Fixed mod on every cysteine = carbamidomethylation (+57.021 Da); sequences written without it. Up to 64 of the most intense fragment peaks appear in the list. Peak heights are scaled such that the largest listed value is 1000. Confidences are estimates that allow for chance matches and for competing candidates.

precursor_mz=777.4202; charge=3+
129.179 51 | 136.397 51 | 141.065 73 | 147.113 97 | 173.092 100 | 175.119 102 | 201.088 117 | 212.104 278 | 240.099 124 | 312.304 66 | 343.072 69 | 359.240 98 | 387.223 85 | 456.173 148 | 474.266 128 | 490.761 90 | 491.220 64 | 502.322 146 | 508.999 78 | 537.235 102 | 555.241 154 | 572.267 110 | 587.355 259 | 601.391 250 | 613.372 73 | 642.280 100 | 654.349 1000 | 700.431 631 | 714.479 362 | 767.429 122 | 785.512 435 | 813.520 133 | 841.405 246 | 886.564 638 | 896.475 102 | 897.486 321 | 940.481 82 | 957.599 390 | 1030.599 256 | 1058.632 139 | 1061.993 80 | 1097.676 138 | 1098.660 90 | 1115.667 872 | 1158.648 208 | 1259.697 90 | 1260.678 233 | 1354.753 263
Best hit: GTAENVSSLVEQGTATALVELLK - 0.90
Mods: none
Elemental formula: C100H172N26O37
Calculated monoisotopic mass: 2329.2377 Da
Share of listed intensity explained: 49%
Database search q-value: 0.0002
Source protein: Armadillo repeat-containing protein 8 (LOC113498001, A0A7E5VZA6)
Neutral mass: 2329.239 Da
Stretches of unproven order: G1-V6, S7-Q12, G13-T14, E20-L22
Peaks accounted for:
129.179 51 "n/a" | 136.397 51 "n/a" | 141.065 73 "b2-H2O" | 147.113 97 "y1" | 173.092 100 "TA internal" | 175.119 102 "n/a" | 201.088 117 "AE internal" | 212.104 278 "b3-H2O" | 240.099 124 "n/a" | 312.304 66 "n/a" | 343.072 69 "n/a" | 359.240 98 "n/a" | 387.223 85 "VSSL internal" | 456.173 148 "b5-NH3" | 474.266 128 "n/a" | 490.761 90 "n/a" | 491.220 64 "n/a" | 502.322 146 "y4" | 508.999 78 "n/a" | 537.235 102 "n/a" | 555.241 154 "b6-NH3" | 572.267 110 "b6" | 587.355 259 "n/a" | 601.391 250 "y5" | 613.372 73 "n/a" | 642.280 100 "n/a" | 654.349 1000 "n/a" | 700.431 631 "n/a" | 714.479 362 "y6" | 767.429 122 "n/a" | 785.512 435 "y7" | 813.520 133 "n/a" | 841.405 246 "b9-H2O" | 886.564 638 "y8" | 896.475 102 "n/a" | 897.486 321 "n/a" | 940.481 82 "b10-H2O" | 957.599 390 "y9" | 1030.599 256 "n/a" | 1058.632 139 "n/a" | 1061.993 80 "n/a" | 1097.676 138 "n/a" | 1098.660 90 "n/a" | 1115.667 872 "y11" | 1158.648 208 "n/a" | 1259.697 90 "n/a" | 1260.678 233 "n/a" | 1354.753 263 "y13-H2O"

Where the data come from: Organisms in this study: Spodoptera frugiperda and Trichoplusia ni. Recorded for this sample: strain: High Five; material: cells; extract: tryptic peptides, high pH reversed-phase prefractionated; method: MaxQuant Andromeda peak list, HCD FTMS. Cleaved with trypsin. Charge deconvolution was applied to those fragments whose charge was readable.